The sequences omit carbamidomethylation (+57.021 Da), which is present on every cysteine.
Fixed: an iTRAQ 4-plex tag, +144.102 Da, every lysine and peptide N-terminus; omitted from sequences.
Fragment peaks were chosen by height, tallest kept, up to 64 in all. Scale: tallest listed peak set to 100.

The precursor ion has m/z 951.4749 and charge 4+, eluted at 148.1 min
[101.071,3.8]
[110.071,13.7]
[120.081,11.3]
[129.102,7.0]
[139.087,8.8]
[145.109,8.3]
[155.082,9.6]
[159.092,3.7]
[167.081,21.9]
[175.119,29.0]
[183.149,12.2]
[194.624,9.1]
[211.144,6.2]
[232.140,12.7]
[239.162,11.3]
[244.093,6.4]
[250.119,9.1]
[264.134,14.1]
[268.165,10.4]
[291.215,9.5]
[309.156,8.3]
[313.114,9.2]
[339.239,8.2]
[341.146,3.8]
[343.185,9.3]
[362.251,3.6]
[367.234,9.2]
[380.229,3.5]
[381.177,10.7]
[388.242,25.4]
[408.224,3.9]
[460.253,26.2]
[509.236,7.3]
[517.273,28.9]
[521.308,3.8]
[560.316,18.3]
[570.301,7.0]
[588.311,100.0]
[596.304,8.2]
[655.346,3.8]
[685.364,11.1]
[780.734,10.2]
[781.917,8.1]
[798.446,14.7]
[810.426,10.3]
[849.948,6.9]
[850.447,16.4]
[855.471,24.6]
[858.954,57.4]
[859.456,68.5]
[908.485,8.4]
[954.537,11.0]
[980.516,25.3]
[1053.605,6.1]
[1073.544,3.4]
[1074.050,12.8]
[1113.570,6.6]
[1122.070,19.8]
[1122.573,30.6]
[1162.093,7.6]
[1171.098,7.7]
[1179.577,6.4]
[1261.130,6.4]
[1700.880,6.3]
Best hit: SLDGAPIGVVDQS(+79.97)PPGEGSVPGPGVISYTTIQDGRR
ID confidence: 99%
Modified residues: phosphorylation on S13 | Elemental formula: C158[13C]3H261N45[15N]O58P | Calculated mass: 3801.8696 Da | Share of listed intensity explained: 79% | Cleavages seen: 20 of 35 | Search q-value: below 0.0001 | Protein match: Band 4.1-like protein 2 (Epb41l2, O70318) | Residues: 543-578 | Organism: Mus musculus | Neutral mass: 3801.870 Da
What each peak is:
imm Q: 101.071
intact tag: 145.109
int PG: 155.082
y1: 175.119
int PI-CO: 183.149
y3(2+): 194.624
int PI: 211.144
b1: 232.140
int DQ: 244.093
int PIG: 268.165
int PGPG: 309.156
int DGAP: 341.146
int PIGV: 367.234
int PPGE: 381.177
y3: 388.242
int PGPGV: 408.224
b3: 460.253
b4: 517.273
int PGPGVI: 521.308
a5: 560.316
b5-H2O: 570.301
b5: 588.311
y11(2+): 655.346
b6: 685.364
y23(3+): 780.734
y14(2+): 781.917
b7: 798.446
y15(2+): 810.426
y16-H2O(2+): 849.948
y16-NH3(2+): 850.447
b8: 855.471
y16(2+): 858.954
y16(2+) M+1: 859.456
y17(2+): 908.485
b9: 954.537
y19(2+): 980.516
b10: 1053.605
y21(2+): 1073.544
y22-NH3(2+): 1113.570
y22(2+): 1122.070
y22(2+) M+1: 1122.573
y23-NH3(2+): 1162.093
y10-NH3: 1179.577

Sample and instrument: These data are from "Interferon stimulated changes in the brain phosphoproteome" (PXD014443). This sample is of Mus musculus origin. Sample details: material: primary astrocytes; extract: singly phosphorylated peptides; fraction: 2. Proteins were proteolysed with trypsin. The experiment used Q Exactive as its mass spectrometer.